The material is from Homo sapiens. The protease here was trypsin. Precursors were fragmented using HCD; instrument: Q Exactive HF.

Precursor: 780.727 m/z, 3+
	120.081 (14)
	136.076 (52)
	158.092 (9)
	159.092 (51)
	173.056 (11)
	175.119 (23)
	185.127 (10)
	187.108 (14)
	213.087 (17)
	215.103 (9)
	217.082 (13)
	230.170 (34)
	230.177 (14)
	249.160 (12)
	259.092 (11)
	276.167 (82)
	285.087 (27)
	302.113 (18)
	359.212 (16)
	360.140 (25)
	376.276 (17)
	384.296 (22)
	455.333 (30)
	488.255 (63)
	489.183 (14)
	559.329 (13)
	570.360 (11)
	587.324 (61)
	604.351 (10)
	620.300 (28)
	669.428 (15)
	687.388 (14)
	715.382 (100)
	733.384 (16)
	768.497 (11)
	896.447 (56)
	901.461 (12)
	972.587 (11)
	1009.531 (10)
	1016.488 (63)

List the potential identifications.
(+229.16)-EEVQWDVDTIYLTQDTR, 99%

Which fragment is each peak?
175.119	y1
276.167	y2
620.300	y5
733.384	y6
896.447	y7
1009.531	y8
359.212	b1
488.255	b2
587.324	b3
715.382	b4
901.461	b5
1016.488	b6
158.092	y1-NH3
559.329	a3
687.388	a4
187.108	int. DV-CO
215.103	int. DV
217.082	int. DT
302.113	int. WD
136.076	immonium Y
159.092	immonium W
230.170	intact tag